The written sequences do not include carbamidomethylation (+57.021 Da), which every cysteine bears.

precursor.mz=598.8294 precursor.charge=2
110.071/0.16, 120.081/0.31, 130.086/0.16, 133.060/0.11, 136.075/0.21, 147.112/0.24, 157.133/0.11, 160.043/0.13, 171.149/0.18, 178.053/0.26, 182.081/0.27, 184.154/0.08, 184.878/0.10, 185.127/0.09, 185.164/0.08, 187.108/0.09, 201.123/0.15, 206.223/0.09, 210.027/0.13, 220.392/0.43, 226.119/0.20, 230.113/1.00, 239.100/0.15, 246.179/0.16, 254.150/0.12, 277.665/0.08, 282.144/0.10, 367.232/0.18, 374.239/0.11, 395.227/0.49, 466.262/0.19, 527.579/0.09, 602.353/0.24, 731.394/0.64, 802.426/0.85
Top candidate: [Gln->pyro-Glu]-QAVLAEVEGAVK 99%
Mods: cyclisation to pyroglutamate on the N-terminus
Molecular formula: C53H89N13O18
Precursor mass error: -0.5 ppm
Share of listed intensity explained: 46%
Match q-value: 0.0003
Neutral mass: 1195.644 Da
Fragment assignments:
- 130.086: y1-NH3
- 147.112: y1
- 157.133: LA-CO internal
- 185.127: LA internal
- 246.179: y2
- 254.150: a3
- 282.144: b3
- 367.232: a4
- 374.239: y4
- 395.227: b4
- 466.262: b5
- 602.353: y6
- 731.394: y7
- 802.426: y8

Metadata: Proteolysis: trypsin. Run on Orbitrap Fusion. Fragment m/z values are singly charged equivalents where a charge could be assigned, and as recorded otherwise.